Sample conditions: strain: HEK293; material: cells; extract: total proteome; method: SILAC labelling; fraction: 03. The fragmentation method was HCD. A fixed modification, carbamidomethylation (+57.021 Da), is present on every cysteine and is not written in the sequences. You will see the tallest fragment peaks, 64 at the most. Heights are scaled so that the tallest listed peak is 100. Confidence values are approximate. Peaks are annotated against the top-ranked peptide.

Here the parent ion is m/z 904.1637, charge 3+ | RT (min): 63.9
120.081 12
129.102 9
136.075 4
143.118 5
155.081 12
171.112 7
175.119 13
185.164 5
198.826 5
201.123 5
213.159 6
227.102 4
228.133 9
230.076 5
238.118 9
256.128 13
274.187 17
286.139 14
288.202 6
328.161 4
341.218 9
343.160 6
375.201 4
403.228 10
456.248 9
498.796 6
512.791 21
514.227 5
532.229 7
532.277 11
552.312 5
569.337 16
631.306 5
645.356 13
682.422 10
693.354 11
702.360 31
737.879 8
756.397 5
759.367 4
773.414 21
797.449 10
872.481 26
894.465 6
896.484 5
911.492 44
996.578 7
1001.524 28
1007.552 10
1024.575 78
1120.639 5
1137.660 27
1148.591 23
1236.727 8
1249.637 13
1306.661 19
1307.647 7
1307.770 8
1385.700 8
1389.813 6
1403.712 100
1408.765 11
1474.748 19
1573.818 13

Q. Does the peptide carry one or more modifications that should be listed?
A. No, there is none to report.

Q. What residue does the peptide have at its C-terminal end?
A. The residue is arginine (R).

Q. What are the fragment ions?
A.
y1+ +R	175.119
y2+ +V	274.187
y3+ +E	403.228
y5+ +IE	645.356
y6+ +Q	773.414
y7+ +V	872.481
y8+ +E	1001.524
y9+ +F	1148.591
y10+ +T	1249.637
y11+ +G	1306.661
y12+ +P	1403.712
y12++	702.360
y13+ +A	1474.748
y13++	737.879
y14+ +V	1573.818
b5+	569.337
b6+ +I	682.422
b7+ +D	797.449
b8+ +N	911.492
b8++	456.248
b9+ +L	1024.575
b9++	512.791
b10+ +I	1137.660
b11+ +V	1236.727
b12+ +A	1307.770
y12-H2O+	1385.700
y12-H2O++	693.354
b5-NH3+	552.312
b8-NH3+	894.465
b9-NH3+	1007.552
b10-NH3+	1120.639
a9+	996.578
int. VA-CO	143.118
int. PG	155.081
int. VA	171.112
int. VI-CO	185.164
int. VI	213.159
int. IN	228.133
int. DN	230.076
int. PGT-H2O	238.118
int. PGT	256.128
int. NNV	328.161
int. NLI	341.218
int. IDN	343.160
int. PGTFEV	631.306
immonium F	120.081

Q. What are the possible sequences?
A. KINNVIDNLIVAPGTFEVQIEEVR
Reliability: 99%

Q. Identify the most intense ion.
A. The peak at m/z 1403.712 is the ion y12+, which here means the last 12 residues (PGTFEVQIEEVR), charge 1+.

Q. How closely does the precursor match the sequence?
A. The calculated m/z equals 904.1640; accordingly, the error equals -0.3 ppm.